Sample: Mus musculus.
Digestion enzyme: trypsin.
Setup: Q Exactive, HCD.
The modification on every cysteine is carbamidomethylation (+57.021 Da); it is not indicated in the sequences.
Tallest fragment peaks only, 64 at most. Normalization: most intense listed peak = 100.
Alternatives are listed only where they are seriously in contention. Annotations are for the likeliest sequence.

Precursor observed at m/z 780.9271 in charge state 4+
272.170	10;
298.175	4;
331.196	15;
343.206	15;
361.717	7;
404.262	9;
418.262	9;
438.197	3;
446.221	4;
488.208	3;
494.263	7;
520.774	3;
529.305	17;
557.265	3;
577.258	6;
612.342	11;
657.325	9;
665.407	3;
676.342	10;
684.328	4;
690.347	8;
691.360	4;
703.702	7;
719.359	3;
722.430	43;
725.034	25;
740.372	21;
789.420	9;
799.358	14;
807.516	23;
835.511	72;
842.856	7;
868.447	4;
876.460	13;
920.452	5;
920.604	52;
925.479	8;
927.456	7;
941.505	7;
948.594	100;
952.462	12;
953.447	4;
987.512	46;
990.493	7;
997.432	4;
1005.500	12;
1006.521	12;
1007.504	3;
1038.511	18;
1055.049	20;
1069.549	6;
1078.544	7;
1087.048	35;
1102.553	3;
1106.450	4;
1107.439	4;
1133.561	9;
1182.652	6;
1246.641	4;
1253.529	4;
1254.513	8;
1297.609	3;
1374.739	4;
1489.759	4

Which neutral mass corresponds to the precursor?
The expression (m/z − 1.00728) × 4 evaluates to 3119.679 Da.

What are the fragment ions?
272.170 is y2, 343.206 is y3, 529.305 is y5, 676.342 is y6, 789.420 is y7, 876.460 is y8, 1005.500 is y9, 1133.561 is y10, 1246.641 is y11, 1374.739 is y12, 1489.759 is y13, 868.447 is y15 2+, 925.479 is y16 2+, 1038.511 is y18 2+, 1087.048 is y19 2+, 725.034 is y19 3+, 665.407 is b6, 722.430 is b7, 361.717 is b7 2+, 835.511 is b8, 418.262 is b8 2+, 948.594 is b9, 612.342 is y6-CH4SO, 941.505 is y9-CH4SO, 1006.521 is y18-CH4SO 2+, 1055.049 is y19-CH4SO 2+, 1078.544 is y19-NH3 2+, 807.516 is a8, 920.604 is a9, 438.197 is internal PPEN, 684.328 is internal PPENFV

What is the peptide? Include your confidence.
- INRPALGILPPENFVDKLQESLM(ox)SVAPR [0.99]